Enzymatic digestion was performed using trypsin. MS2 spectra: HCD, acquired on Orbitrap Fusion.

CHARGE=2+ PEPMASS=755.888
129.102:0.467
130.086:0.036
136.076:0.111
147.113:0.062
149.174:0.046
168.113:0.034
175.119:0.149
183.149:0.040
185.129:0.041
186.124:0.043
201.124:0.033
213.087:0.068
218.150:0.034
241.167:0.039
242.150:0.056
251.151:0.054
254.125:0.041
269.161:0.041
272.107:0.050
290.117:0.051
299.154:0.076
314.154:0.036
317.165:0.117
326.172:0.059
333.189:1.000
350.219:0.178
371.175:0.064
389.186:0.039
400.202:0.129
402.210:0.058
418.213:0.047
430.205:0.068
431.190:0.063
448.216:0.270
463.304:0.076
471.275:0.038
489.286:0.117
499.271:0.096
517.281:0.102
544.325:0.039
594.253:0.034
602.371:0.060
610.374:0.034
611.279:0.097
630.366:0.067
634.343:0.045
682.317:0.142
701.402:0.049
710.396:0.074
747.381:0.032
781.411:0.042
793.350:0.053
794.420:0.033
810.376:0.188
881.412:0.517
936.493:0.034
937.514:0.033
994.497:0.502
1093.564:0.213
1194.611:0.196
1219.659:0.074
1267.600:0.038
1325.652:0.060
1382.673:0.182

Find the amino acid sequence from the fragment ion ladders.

For the precursor at m/z 755.888 in charge state 2+, the neutral mass is 1509.761 Da.

y ladder as read from the C-terminus, with water plus a proton (19.018) as the base:
y1 175.119: +156.101 = R
y3 333.189: +158.070 = a gap consistent with A + S, or G + T
y4 448.216: +115.027 = a mass that would fit D
y5 611.279: +163.063 = Y
y6 682.317: +71.038 = A
y7 810.376: +128.059 = Q
y8 881.412: +71.036 = A
y9 994.497: +113.085 = L/I
y10 1093.564: +99.067 = V
y11 1194.611: +101.047 = T
y12 1325.652: +131.041 = M
y13 1382.673: +57.021 = G
Final y -> MH+: 128.10 = K

b ladder from the N-terminus, baseline proton = 1.007:
b2 186.124: +185.117 = a gap consistent with G + K
b3 317.165: +131.041 = M
b4 418.213: +101.048 = T
b5 517.281: +99.068 = V
b6 630.366: +113.085 = L/I
b7 701.402: +71.036 = A

These steps get as far as KGMTVLAQAY(115.027 Da)(158.070 Da)R, leaving the gaps open. Any L could be I.

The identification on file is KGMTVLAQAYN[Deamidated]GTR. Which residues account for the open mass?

115.027: N[Deamidated], 115.027 by calculation
158.070: GT, 158.069 by calculation
Total: 1509.761 Da calculated, 1509.761 Da from the precursor.

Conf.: near certain, 99%
What each peak is: 333.19 is y3 | 881.41 is y8 | 994.50 is y9 | 448.22 is y4 | 1093.56 is y10 | 1194.61 is y11 | 810.38 is y7 | 1382.67 is y13 | 175.12 is y1 | 682.32 is y6 | 400.20 is b4-H2O | 317.17 is b3 | 489.29 is a5 | 136.08 is imm Y | 517.28 is b5 | 611.28 is y5 | 499.27 is b5-H2O | 299.15 is b3-H2O | 430.21 is y4-H2O | 630.37 is b6 | 431.19 is y4-NH3 | 602.37 is a6 | 1325.65 is y12 | 793.35 is y7-NH3 | 290.12 is GMT internal | 272.11 is GMT-H2O internal | 701.40 is b7 | 418.21 is b4 | 186.12 is b2 | 185.13 is LA internal | 389.19 is GMTV internal | 594.25 is y5-NH3 | 168.11 is b2-H2O | 201.12 is TV internal | 747.38 is precursor-NH3²⁺